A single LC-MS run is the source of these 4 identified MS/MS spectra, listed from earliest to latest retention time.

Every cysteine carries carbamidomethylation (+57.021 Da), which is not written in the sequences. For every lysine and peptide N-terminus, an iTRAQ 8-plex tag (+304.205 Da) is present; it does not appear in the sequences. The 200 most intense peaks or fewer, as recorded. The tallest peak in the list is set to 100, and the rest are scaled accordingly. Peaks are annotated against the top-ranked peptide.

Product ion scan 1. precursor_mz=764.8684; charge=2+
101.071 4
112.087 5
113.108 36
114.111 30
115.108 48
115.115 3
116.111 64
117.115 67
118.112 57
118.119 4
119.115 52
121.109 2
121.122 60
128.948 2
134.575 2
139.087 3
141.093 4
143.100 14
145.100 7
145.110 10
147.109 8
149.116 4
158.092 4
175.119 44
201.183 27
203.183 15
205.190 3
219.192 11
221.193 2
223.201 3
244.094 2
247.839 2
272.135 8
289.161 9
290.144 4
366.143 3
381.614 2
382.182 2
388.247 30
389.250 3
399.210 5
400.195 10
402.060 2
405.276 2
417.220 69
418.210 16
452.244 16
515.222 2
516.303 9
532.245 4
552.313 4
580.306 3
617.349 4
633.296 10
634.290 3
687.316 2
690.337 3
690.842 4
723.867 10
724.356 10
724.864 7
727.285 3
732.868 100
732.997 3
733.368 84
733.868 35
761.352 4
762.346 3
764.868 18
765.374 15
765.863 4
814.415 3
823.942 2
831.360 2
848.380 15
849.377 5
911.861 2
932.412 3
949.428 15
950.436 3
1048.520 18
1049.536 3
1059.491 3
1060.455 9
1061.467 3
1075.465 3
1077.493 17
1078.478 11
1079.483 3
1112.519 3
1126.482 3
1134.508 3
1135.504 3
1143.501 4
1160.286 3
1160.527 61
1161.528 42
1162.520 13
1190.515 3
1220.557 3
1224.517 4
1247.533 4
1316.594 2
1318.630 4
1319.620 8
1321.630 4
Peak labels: 175.119 [y1 +R] | 289.161 [y2 +N] | 417.220 [y3 +Q] | 532.245 [y4 +D] | 633.296 [y5 +T] | 761.352 [y6 +Q] | 848.380 [y7 +S] | 949.428 [y8 +T] | 1077.493 [y9 +Q] | 452.244 [b1 +M(ox)] | 580.306 [b2 +Q] | 1112.519 [b7] | 158.092 [y1-NH3] | 272.135 [y2-NH3] | 399.210 [y3-H2O] | 400.195 [y3-NH3] | 515.222 [y4-NH3] | 831.360 [y7-NH3] | 932.412 [y8-NH3] | 1059.491 [y9-H2O] | 1060.455 [y9-NH3] | 1048.520 [b7-CH4SO] | 552.313 [a2] | 732.868 [precursor-CH4SO^2] | 764.868 [precursor^2] | 101.071 [Q immonium] | 112.087 [R-NH3 immonium] | 113.108 [reporter] | 114.111 [reporter] | 115.108 [reporter] | 115.115 [reporter] | 116.111 [reporter] | 117.115 [reporter] | 118.112 [reporter] | 118.119 [reporter] | 119.115 [reporter] | 121.109 [reporter] | 121.122 [reporter] | 733.368 [precursor-CH4SO^2 13C] | 733.868 [precursor-CH4SO^2 13C2] | 765.374 [precursor^2 13C] | 849.377 [y7 13C] | 950.436 [y8 13C] | 1061.467 [y9-NH3 13C]
Best candidate: M(ox)QTSQTDQNR - high
PTMs: oxidation on M1
Precursor error: -2.1 ppm
Backbone bonds with an ion: 9 of 9
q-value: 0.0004

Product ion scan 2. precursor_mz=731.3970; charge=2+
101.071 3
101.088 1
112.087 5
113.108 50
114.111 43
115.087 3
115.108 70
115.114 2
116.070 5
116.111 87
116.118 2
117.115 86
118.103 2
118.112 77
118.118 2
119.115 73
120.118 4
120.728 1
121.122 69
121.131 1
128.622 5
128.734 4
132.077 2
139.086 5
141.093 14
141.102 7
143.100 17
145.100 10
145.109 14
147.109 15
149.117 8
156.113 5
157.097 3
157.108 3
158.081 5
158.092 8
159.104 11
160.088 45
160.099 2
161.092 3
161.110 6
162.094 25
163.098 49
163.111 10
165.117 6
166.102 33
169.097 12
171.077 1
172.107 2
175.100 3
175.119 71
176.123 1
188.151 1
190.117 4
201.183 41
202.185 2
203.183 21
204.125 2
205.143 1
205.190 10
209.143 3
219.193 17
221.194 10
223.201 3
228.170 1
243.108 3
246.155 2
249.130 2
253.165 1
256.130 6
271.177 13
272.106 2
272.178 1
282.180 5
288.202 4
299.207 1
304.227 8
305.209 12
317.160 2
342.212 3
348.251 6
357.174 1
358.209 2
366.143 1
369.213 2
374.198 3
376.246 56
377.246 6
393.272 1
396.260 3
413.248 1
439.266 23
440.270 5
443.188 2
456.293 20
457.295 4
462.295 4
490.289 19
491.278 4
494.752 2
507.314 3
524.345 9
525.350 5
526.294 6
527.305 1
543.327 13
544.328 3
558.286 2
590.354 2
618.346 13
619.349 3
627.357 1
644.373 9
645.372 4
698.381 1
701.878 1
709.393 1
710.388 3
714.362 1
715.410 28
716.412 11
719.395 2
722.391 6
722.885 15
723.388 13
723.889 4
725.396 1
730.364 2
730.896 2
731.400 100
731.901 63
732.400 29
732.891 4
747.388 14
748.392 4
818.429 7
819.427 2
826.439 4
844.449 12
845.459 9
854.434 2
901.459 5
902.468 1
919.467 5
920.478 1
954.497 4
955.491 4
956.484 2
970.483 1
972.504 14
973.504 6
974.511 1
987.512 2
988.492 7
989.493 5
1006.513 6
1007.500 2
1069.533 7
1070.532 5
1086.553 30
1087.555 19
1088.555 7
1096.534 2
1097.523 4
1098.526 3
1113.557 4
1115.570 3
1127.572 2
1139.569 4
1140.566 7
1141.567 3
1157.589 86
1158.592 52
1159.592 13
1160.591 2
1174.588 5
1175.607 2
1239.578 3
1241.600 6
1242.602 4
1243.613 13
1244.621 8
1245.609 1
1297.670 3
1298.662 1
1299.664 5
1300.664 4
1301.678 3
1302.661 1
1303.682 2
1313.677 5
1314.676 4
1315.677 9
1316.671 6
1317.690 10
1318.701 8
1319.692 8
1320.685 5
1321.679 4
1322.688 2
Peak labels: 175.119 [y1 +R] | 288.202 [y2 +I] | 456.293 [y4 +PA] | 543.327 [y5 +S] | 644.373 [y6 +T] | 715.410 [y7 +A] | 358.209 [y7^2] | 844.449 [y8 +E] | 972.504 [y9 +Q] | 1086.553 [y10 +N] | 376.246 [b1 +A] | 490.289 [b2 +N] | 618.346 [b3 +Q] | 747.388 [b4 +E] | 818.429 [b5 +A] | 919.467 [b6 +T] | 1006.513 [b7 +S] | 1174.588 [b9 +PA] | 157.108 [y1-H2O] | 158.092 [y1-NH3] | 271.177 [y2-NH3] | 342.212 [y3-NH3] | 439.266 [y4-NH3] | 526.294 [y5-NH3] | 698.381 [y7-NH3] | 826.439 [y8-H2O] | 954.497 [y9-H2O] | 955.491 [y9-NH3] | 1069.533 [y10-NH3] | 901.459 [b6-H2O] | 988.492 [b7-H2O] | 1157.589 [b9-NH3] | 348.251 [a1] | 462.295 [a2] | 590.354 [a3] | 719.395 [a4] | 722.391 [precursor-H2O^2] | 722.885 [precursor-NH3^2] | 731.400 [precursor^2] | 141.102 [internal PA-CO] | 169.097 [internal PA] | 243.108 [internal NQ] | 256.130 [internal SPA] | 282.180 [internal PAI] | 357.174 [internal ATSP] | 369.213 [internal SPAI] | 443.188 [internal NQEA] | 101.071 [Q immonium] | 112.087 [R-NH3 immonium] | 305.209 [intact tag] | 113.108 [reporter] | 114.111 [reporter] | 115.108 [reporter] | 115.114 [reporter] | 116.111 [reporter] | 116.118 [reporter] | 117.115 [reporter] | 118.103 [reporter] | 118.112 [reporter] | 118.118 [reporter] | 119.115 [reporter] | 120.118 [reporter] | 121.122 [reporter] | 176.123 [y1 13C] | 272.178 [y2-NH3 13C] | 377.246 [b1 13C] | 440.270 [y4-NH3 13C] | 457.295 [y4 13C] | 544.328 [y5 13C] | 619.349 [b3 13C] | 645.372 [y6 13C] | 716.412 [y7 13C] | 723.388 [precursor-NH3^2 13C] | 723.889 [precursor-NH3^2 13C2] | 731.901 [precursor^2 13C] | 732.400 [precursor^2 13C2] | 748.392 [b4 13C] | 819.427 [b5 13C] | 845.459 [y8 13C] | 902.468 [b6-H2O 13C] | 920.478 [b6 13C] | 973.504 [y9 13C] | 974.511 [y9 13C2] | 989.493 [b7-H2O 13C] | 1070.532 [y10-NH3 13C] | 1087.555 [y10 13C] | 1088.555 [y10 13C2] | 1158.592 [b9-NH3 13C] | 1159.592 [b9-NH3 13C2] | 1160.591 [b9-NH3 13C3]
Best candidate: ANQEATSPAIR - high
PTMs: only the fixed ones
Precursor error: -6.5 ppm
Backbone bonds with an ion: 9 of 10
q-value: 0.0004

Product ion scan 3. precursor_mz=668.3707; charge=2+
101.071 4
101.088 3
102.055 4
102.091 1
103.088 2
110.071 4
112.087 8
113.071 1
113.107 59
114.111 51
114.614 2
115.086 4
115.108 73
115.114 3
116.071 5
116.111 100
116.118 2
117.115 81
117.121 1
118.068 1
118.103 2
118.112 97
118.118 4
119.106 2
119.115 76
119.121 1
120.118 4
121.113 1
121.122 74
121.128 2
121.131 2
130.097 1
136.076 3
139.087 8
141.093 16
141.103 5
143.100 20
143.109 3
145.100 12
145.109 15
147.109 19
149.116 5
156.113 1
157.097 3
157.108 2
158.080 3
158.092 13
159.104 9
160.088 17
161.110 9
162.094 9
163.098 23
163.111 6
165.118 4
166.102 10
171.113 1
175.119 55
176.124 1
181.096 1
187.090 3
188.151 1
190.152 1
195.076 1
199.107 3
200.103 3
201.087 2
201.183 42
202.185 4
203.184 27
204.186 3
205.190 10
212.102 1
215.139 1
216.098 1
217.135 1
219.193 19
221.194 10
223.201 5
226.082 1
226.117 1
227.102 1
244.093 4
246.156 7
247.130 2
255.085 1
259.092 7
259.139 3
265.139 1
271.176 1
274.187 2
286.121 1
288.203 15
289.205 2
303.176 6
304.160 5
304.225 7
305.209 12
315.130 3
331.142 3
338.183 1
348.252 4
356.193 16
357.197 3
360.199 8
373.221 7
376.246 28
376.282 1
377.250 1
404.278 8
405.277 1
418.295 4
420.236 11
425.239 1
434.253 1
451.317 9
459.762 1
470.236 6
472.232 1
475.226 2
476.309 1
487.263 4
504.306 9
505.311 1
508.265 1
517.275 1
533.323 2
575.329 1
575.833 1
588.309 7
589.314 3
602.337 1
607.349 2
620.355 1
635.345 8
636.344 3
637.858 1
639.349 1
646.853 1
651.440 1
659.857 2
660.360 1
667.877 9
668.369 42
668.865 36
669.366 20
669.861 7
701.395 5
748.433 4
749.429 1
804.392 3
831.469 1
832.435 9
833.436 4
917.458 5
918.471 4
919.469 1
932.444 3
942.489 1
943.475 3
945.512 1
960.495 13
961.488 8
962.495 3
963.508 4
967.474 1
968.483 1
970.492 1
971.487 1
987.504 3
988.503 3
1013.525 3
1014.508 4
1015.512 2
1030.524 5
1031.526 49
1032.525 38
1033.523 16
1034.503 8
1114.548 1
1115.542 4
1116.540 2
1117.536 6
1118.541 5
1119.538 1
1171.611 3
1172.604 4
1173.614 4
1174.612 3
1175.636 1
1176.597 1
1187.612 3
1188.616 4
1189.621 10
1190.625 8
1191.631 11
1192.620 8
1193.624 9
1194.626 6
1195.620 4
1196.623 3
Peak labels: 175.119 [y1 +R] | 373.221 [y3 +PT] | 487.263 [y4 +N] | 588.309 [y5 +T] | 701.395 [y6 +I] | 832.435 [y7 +M] | 960.495 [y8 +Q] | 376.246 [b1 +A] | 504.306 [b2 +Q] | 635.345 [b3 +M] | 748.433 [b4 +I] | 157.108 [y1-H2O] | 158.092 [y1-NH3] | 259.139 [y2-NH3] | 356.193 [y3-NH3] | 470.236 [y4-NH3] | 942.489 [y8-H2O] | 943.475 [y8-NH3] | 472.232 [y8-NH3^2] | 831.469 [b5-H2O] | 945.512 [b6-H2O] | 348.252 [a1] | 476.309 [a2] | 607.349 [a3] | 659.857 [precursor-NH3^2] | 668.369 [precursor^2] | 101.071 [Q immonium] | 112.087 [R-NH3 immonium] | 113.107 [reporter] | 114.111 [reporter] | 115.108 [reporter] | 115.114 [reporter] | 116.111 [reporter] | 116.118 [reporter] | 117.115 [reporter] | 117.121 [reporter] | 118.103 [reporter] | 118.112 [reporter] | 118.118 [reporter] | 119.106 [reporter] | 119.115 [reporter] | 119.121 [reporter] | 120.118 [reporter] | 121.113 [reporter] | 121.122 [reporter] | 176.124 [y1 13C] | 357.197 [y3-NH3 13C] | 377.250 [b1 13C] | 505.311 [b2 13C] | 589.314 [y5 13C] | 636.344 [b3 13C] | 660.360 [precursor-NH3^2 13C] | 668.865 [precursor^2 13C] | 669.366 [precursor^2 13C2] | 669.861 [precursor^2 13C3] | 833.436 [y7 13C]
Best candidate: AQMITNPTR - high
PTMs: only the fixed ones
Precursor error: -1.1 ppm
Backbone bonds with an ion: 7 of 8
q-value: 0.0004

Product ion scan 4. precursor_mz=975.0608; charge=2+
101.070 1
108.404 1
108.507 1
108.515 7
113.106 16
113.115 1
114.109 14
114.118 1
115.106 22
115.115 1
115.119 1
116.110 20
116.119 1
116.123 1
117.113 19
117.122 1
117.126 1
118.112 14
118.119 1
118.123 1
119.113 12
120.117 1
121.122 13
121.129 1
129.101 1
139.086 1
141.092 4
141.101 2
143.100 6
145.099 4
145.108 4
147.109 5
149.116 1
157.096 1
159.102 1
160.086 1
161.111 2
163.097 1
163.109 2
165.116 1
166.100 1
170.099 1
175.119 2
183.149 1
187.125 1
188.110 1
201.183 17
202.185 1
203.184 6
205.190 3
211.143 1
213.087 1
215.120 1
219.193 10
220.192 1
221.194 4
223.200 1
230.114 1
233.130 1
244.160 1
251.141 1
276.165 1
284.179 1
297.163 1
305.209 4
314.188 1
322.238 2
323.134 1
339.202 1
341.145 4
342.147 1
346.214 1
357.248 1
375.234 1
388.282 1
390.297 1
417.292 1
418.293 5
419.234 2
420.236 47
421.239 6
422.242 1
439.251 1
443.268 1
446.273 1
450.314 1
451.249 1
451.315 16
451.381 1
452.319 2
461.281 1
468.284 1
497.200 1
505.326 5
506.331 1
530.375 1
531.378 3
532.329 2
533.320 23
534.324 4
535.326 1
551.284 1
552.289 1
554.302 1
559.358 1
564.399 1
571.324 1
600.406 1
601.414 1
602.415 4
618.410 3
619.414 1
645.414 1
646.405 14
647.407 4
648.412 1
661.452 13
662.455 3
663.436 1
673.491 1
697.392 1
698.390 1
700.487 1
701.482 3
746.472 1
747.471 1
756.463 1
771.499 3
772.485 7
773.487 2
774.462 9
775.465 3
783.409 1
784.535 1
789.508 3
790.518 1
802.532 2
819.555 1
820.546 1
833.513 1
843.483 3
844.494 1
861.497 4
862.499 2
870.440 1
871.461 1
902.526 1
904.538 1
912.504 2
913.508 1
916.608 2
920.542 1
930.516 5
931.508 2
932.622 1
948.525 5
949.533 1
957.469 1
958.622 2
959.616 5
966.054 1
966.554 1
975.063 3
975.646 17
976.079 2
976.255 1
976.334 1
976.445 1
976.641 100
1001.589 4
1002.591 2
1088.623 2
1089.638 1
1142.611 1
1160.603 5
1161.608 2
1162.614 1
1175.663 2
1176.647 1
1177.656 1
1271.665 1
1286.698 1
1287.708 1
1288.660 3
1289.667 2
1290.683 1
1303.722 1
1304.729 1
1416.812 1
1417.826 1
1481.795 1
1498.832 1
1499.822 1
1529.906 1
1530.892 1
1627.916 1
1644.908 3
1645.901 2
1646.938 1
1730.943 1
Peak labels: 451.315 [y1 +K] | 564.399 [y2 +L] | 661.452 [y3 +P] | 789.508 [y4 +Q] | 904.538 [y5 +D] | 1001.589 [y6 +P] | 1088.623 [y7 +S] | 1175.663 [y8 +S] | 1303.722 [y9 +Q] | 420.236 [b1 +D] | 533.320 [b2 +I] | 646.405 [b3 +I] | 774.462 [b4 +Q] | 861.497 [b5 +S] | 948.525 [b6 +S] | 1160.603 [b8 +PD] | 1288.660 [b9 +Q] | 771.499 [y4-H2O] | 772.485 [y4-NH3] | 843.483 [b5-H2O] | 930.516 [b6-H2O] | 505.326 [a2] | 618.410 [a3] | 746.472 [a4] | 966.054 [precursor-H2O^2] | 966.554 [precursor-NH3^2] | 975.063 [precursor^2] | 183.149 [internal PL-CO] | 211.143 [internal PL] | 213.087 [internal PD] | 339.202 [internal QPL] | 341.145 [internal PDQ] | 101.070 [Q immonium] | 305.209 [intact tag] | 113.106 [reporter] | 113.115 [reporter] | 114.109 [reporter] | 114.118 [reporter] | 115.106 [reporter] | 115.115 [reporter] | 115.119 [reporter] | 116.110 [reporter] | 116.119 [reporter] | 117.113 [reporter] | 117.122 [reporter] | 118.112 [reporter] | 118.119 [reporter] | 119.113 [reporter] | 120.117 [reporter] | 121.122 [reporter] | 342.147 [internal PDQ 13C] | 421.239 [b1 13C] | 422.242 [b1 13C2] | 452.319 [y1 13C] | 506.331 [a2 13C] | 534.324 [b2 13C] | 535.326 [b2 13C2] | 619.414 [a3 13C] | 647.407 [b3 13C] | 648.412 [b3 13C2] | 662.455 [y3 13C] | 747.471 [a4 13C] | 773.487 [y4-NH3 13C] | 775.465 [b4 13C] | 790.518 [y4 13C] | 844.494 [b5-H2O 13C] | 862.499 [b5 13C] | 949.533 [b6 13C] | 1002.591 [y6 13C] | 1161.608 [b8 13C] | 1162.614 [b8 13C2] | 1289.667 [b9 13C] | 1304.729 [y9 13C]
Best candidate: DIIQSSPDQPLK - high
PTMs: only the fixed ones
Precursor error: -1.0 ppm
Backbone bonds with an ion: 11 of 11
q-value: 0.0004

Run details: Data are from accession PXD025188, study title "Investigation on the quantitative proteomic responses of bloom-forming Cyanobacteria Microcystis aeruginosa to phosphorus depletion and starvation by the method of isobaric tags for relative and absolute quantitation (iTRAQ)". The material is from Microcystis aeruginosa. Experimental condition: strain: FACHB-905; material: cells; medium: BG-11 with varied phosphorus; time: 7 days; mixed conditions: phosphorus 5.4 mg/L (2 replicates), 0.054 mg/L (3 replicates), 0 mg/L (3 replicates); fraction: SCX fraction 5. The peptides result from digestion with trypsin. Run on Q Exactive HF, fragmented with HCD.